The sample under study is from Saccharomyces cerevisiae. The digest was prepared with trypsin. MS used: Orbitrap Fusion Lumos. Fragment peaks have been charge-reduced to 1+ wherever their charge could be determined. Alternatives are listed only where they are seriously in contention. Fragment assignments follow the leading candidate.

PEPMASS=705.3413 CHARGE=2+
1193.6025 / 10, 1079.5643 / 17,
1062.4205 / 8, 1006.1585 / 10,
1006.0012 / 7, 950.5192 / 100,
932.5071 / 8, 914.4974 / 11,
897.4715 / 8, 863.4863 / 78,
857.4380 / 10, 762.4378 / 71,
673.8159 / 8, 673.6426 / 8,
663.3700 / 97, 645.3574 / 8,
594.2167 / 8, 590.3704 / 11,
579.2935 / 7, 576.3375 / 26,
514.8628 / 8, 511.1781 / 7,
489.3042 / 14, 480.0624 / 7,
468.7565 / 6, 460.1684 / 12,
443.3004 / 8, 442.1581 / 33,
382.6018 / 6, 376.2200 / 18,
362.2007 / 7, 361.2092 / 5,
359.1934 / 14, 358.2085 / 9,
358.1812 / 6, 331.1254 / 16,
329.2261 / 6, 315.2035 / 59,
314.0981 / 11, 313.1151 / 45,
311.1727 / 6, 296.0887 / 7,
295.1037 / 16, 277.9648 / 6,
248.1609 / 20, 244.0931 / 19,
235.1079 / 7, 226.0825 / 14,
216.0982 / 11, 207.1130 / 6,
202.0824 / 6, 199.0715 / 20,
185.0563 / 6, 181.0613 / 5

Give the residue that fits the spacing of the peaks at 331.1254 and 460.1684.
The residue matching the gap of 129.0430 is glutamate (E), residue mass 129.0426.

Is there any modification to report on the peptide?
Nope.

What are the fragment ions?
199.0715 b2-H2O; 202.0824 int(SN); 216.0982 int(NE-CO); 226.0825 int(NE-H2O); 244.0931 int(NE); 248.1609 y2; 313.1151 b3-H2O; 314.0981 b3-NH3; 331.1254 b3; 358.2085 y3-H2O; 359.1934 y3-NH3; 376.2200 y3; 442.1581 b4-H2O; 460.1684 b4; 489.3042 y4; 576.3375 y5; 645.3574 y6-H2O; 663.3700 y6; 762.4378 y7; 863.4863 y8; 932.5071 y9-H2O; 950.5192 y9; 1079.5643 y10; 1193.6025 y11

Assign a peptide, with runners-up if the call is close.
- ESNESTVSSLQTK	0.99

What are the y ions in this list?
y2, y3, y4, y5, y6, y7, y8, y9, y10 and y11.